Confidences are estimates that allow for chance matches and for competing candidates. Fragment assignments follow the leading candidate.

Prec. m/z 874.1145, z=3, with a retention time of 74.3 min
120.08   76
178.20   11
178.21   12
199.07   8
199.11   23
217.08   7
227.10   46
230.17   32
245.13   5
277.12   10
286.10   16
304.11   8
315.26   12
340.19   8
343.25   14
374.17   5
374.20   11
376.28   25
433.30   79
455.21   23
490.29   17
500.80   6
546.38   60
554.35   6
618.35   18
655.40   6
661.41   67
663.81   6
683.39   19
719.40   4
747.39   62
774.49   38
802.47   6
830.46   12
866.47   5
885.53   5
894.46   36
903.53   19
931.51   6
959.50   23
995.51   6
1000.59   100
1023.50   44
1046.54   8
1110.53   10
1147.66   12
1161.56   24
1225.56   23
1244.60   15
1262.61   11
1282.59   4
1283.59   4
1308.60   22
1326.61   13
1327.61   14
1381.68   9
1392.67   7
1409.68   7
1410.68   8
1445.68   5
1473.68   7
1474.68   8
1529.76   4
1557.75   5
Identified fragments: 120.08 [immonium F] | 199.07 [internal ES-H2O] | 199.11 [internal PE-CO] | 217.08 [internal ES] | 227.10 [internal PE] | 230.17 [whole tag] | 245.13 [internal FP] | 277.12 [internal EF] | 286.10 [internal SDT-H2O] | 304.11 [internal SDT] | 315.26 [a1+] | 340.19 [internal PEI] | 343.25 [b1+] | 374.17 [internal FPE] | 376.28 [y1+] | 433.30 [y2+] | 455.21 [internal PEID] | 490.29 [b2+] | 500.80 [y7++] | 546.38 [y3+] | 554.35 [b3-CH4SO+] | 618.35 [b3+] | 661.41 [y4+] | 683.39 [b4-CH4SO+] | 719.40 [a4+] | 747.39 [b4+] | 774.49 [y5+] | 830.46 [b5-CH4SO+] | 866.47 [a5+] | 885.53 [y6-H2O+] | 894.46 [b5+] | 903.53 [y6+] | 959.50 [b6-CH4SO+] | 995.51 [a6+] | 1000.59 [y7+] | 1023.50 [b6+] | 1046.54 [b7-CH4SO+] | 1110.53 [b7+] | 1147.66 [y8+] | 1161.56 [b8-CH4SO+] | 1225.56 [b8+] | 1262.61 [b9-CH4SO+] | 1308.60 [b9-H2O+] | 1326.61 [b9+] | 1327.61 [b9+ M+1] | 1409.68 [b10-CH4SO+] | 1410.68 [b10-CH4SO+ M+1] | 1445.68 [a10+] | 1473.68 [b10+] | 1474.68 [b10+ M+1]
Peptide: [TMT6plex]-IM[Oxidation]QEFESDTFFPEIDLGK[TMT6plex]
Confidence: confident, 99%
Next best: -
Modifications: a TMT 6/10/11-plex tag on the N-terminus, oxidation on M2 and a TMT 6/10/11-plex tag on K18; Monoisotopic mass: 2619.3184 Da; Precursor error: +1.2 ppm; Explained intensity: 91%; Bonds covered: 17 of 17; Protein match: Dihydrofolate reductase (Dhfr, P00375); Location: 139-156; Protein's organism: Mus musculus; Measured neutral mass: 2619.322 Da

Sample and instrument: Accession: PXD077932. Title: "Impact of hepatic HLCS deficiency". Sample organism: Mus musculus. Experimental condition: run type: fraction series; material: liver; genotype: Hlcs floxed; time: 24 h fasted; tmt mix: eGFP-injected control and iCre-injected Hlcs liver knockout; fraction: 3. Proteolysis: trypsin. MS/MS on Orbitrap Fusion Lumos, fragmentation by HCD.